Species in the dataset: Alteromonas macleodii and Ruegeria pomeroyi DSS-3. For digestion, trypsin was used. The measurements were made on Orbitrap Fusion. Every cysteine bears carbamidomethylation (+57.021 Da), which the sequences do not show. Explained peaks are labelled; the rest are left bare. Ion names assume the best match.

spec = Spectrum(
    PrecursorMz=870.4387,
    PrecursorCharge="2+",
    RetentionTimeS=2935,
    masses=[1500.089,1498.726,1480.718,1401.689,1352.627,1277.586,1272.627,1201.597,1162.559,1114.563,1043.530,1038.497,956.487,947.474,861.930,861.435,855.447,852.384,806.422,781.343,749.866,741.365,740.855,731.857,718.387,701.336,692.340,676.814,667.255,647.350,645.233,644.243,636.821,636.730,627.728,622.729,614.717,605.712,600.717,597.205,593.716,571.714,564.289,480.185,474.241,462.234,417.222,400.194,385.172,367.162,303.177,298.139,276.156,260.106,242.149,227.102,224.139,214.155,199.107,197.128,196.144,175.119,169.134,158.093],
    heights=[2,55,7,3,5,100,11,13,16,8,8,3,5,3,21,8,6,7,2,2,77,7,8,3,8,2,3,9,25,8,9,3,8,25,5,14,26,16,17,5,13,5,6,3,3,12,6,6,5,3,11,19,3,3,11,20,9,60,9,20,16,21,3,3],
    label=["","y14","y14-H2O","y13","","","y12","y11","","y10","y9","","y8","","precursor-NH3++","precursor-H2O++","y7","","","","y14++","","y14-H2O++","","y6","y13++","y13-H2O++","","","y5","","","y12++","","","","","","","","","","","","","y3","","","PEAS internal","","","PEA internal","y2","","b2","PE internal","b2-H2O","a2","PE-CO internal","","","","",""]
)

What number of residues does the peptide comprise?
Residue count: 16.

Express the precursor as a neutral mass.
The m/z less the proton mass (1.00728), all multiplied by 2, is 1738.863 Da.

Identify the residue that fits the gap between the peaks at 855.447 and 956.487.
The two peaks differ by 101.040; this matches threonine (T), residue mass 101.048.

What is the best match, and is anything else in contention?
QIPEASASTHAGKWEK
Estimated probability: 99%

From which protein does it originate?
D-3-phosphoglycerate dehydrogenase (serA, Q5LN57, Ruegeria pomeroyi), residues 118 to 133.